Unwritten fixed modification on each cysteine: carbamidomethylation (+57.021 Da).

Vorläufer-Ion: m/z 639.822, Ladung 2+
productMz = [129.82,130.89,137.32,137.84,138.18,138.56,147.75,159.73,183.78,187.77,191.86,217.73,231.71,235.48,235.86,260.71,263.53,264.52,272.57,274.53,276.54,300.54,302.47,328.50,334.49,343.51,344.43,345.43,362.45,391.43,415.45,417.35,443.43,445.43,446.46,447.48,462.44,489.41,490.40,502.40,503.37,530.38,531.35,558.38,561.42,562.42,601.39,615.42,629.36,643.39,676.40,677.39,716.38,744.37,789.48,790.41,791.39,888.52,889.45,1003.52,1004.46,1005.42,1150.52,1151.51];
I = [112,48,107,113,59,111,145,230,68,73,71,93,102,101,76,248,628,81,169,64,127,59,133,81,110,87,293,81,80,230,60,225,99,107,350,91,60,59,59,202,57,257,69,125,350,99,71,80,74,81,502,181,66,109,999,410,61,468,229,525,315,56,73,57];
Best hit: GAFDVLDDWLK [0.99]
Monoisotopic mass: 1277.6292 Da
Share of listed intensity explained: 49%
Cleavages seen: 7 of 10
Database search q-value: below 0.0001
Protein's organism: Trichodesmium erythraeum
Order not shown by the fragments: G1-A2, W9-K11
Labelled peaks: 391.43: b4+ | 446.46: y3+ | 447.48: y3+ isotope | 462.44: a5+ | 490.40: b5+ | 502.40: y8++ | 561.42: y4+ | 562.42: y4+ isotope | 676.40: y5+ | 677.39: y5+ isotope | 789.48: y6+ | 790.41: y6+ isotope | 888.52: y7+ | 889.45: y7+ isotope | 1003.52: y8+ | 1004.46: y8+ isotope | 1150.52: y9+ | 1151.51: y9+ isotope

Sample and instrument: The material is from Trichodesmium erythraeum IMS101. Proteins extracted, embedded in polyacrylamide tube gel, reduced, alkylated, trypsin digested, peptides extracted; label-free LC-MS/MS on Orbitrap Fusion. Experimental condition: strain: IMS101. Peptides were generated by digestion with trypsin. Tandem mass spectra were obtained on Orbitrap Fusion. Low-resolution MS/MS; allow 0.5 m/z on fragment masses.